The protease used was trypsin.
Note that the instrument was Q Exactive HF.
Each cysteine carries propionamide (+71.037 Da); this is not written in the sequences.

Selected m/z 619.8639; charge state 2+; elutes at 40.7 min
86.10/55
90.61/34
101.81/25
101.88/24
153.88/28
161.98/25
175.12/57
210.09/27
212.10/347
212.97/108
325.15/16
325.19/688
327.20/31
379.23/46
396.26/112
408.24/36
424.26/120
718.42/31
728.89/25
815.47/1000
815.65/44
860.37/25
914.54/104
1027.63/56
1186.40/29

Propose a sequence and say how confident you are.
PNLVPSITNKR (prob. 99%)

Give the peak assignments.
175.12 y1, 718.42 y6, 815.47 y7, 408.24 y7++, 914.54 y8, 1027.63 y9, 212.10 b2, 325.19 b3, 424.26 b4, 396.26 a4, 327.20 NLV internal, 86.10 L/I immonium

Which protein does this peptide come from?
Cytochrome c oxidase subunit 5B, mitochondrial (COX5B, P00428), residues 77 to 87.

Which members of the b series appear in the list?
b2, b3 and b4.

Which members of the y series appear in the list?
y1, y6, y7, y8 and y9.

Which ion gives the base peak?
m/z 815.47: y7, the last 7 residues (PSITNKR), charge 1+.